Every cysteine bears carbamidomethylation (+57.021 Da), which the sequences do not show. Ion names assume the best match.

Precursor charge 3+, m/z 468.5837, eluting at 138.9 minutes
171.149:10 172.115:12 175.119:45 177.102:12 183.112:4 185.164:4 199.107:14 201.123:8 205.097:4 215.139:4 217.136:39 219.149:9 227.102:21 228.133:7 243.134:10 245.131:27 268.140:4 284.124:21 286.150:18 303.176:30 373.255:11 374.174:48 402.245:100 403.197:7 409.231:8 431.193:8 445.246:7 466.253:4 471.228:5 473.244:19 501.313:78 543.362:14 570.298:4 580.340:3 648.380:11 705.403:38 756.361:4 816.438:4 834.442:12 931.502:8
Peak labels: 175.119: y1 | 303.176: y2 | 402.245: y3 | 501.313: y4 | 648.380: y5 | 705.403: y6 | 834.442: y7 | 931.502: y8 | 466.253: y8 2+ | 245.131: b2 | 374.174: b3 | 473.244: b4 | 570.298: b5 | 756.361: b7 | 286.150: y2-NH3 | 816.438: y7-H2O | 217.136: a2 | 445.246: a4 | 177.102: internal-GF-CO | 199.107: internal-PE-CO | 205.097: internal-GF | 215.139: internal-LE-CO | 227.102: internal-PE | 228.133: internal-VQ | 243.134: internal-LE | 284.124: internal-PEG | 431.193: internal-PEGF
Shortlist:
* MLEVPEGFVVQR, 99%
Modifications: none
Calculated monoisotopic mass: 1402.7279 Da
Precursor error: +1.0 ppm
Matched intensity: 86%
Cleavages seen: 10 of 11
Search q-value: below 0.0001
Protein match: 2-oxoglutarate dehydrogenase E1 component (sucA, Q9I3D3)
Position in protein: 569-580
Species: Pseudomonas aeruginosa

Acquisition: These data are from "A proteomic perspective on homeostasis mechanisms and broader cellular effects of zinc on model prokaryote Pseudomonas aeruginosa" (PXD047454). Species sampled: Pseudomonas aeruginosa PAO1. The peptides result from digestion with trypsin. Mass spectrometer: Q Exactive.